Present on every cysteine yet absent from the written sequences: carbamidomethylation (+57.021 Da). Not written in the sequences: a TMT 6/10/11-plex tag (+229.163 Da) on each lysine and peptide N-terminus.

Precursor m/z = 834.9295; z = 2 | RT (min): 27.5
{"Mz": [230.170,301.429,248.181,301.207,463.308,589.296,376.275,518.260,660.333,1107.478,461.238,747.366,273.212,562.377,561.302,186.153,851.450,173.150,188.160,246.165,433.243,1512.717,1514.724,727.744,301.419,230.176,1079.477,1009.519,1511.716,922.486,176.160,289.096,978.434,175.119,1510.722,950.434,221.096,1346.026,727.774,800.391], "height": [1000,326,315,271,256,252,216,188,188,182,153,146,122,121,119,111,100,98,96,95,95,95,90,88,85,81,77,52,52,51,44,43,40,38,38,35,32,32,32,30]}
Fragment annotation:
- 230.170: tag ion
- 301.207: b1
- 463.308: y2
- 589.296: b4
- 376.275: y1
- 518.260: b3
- 660.333: b5
- 1107.478: b9
- 461.238: b2
- 747.366: b6
- 273.212: a1
- 562.377: y3
- 561.302: a4
- 851.450: y5
- 433.243: a2
- 1079.477: a9
- 1009.519: y7
- 922.486: y6
- 289.096: int CGA
- 978.434: b8
- 950.434: a8
- 800.391: b7-H2O
Ranked matches:
  ACGAASACEVSK | 0.99
Chemical formula: C62[13C]8H119N17[15N]2O23S2
Theoretical neutral mass: 1667.8377 Da
Precursor mass error: +4.1 ppm
Bond coverage: 11 of 11
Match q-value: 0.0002
From protein: Rho GTPase-activating protein 21 (Arhgap21, Q6DFV3)
Protein positions: 19-30
Precursor neutral mass: 1667.844 Da

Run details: The sample analysed here came from Mus musculus. Recorded for this sample: run type: fraction series; material: hippocampus; time: 12 months of age; extract: RIPA-insoluble fraction (8 M urea, 2% SDS); tmt mix: wild type and N40K transgenic; fraction: 36. Proteins were subjected to digestion with trypsin. Instrument: Q Exactive HF, HCD.